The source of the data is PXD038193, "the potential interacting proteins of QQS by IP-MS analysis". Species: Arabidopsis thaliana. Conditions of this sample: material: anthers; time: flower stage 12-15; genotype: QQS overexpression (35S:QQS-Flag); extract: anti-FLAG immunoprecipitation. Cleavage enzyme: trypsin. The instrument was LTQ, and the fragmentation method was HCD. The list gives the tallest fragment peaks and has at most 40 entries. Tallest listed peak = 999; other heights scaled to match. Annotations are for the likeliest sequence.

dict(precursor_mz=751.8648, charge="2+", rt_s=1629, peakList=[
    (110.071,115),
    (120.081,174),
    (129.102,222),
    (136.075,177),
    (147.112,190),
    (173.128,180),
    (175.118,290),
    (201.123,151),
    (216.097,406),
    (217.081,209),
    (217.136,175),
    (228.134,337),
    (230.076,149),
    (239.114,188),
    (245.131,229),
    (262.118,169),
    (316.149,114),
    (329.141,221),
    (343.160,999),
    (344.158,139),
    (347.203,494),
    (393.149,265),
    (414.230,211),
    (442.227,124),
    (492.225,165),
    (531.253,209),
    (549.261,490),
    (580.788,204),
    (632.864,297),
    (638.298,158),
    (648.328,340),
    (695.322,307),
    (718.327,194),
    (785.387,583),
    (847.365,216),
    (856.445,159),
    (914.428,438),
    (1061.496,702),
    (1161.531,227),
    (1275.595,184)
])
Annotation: 175.118: y1 +R | 347.203: y3 +AT | 549.261: y5 +SD | 648.328: y6 +V | 785.387: y7 +H | 914.428: y8 +E | 1061.496: y9 +F | 531.253: y9(2+) | 580.788: y10(2+) +V | 1275.595: y11 +D | 638.298: y11(2+) | 695.322: y12(2+) +N | 228.134: b2 +IN | 343.160: b3 +D | 442.227: b4 +V | 230.076: int(ND) | 110.071: imm. H | 120.081: imm. F
Matches:
- INDVFEHVSDATR | 0.99
Calculated mass: 1501.7161 Da; Matched intensity: 58%; Measured neutral mass: 1501.715 Da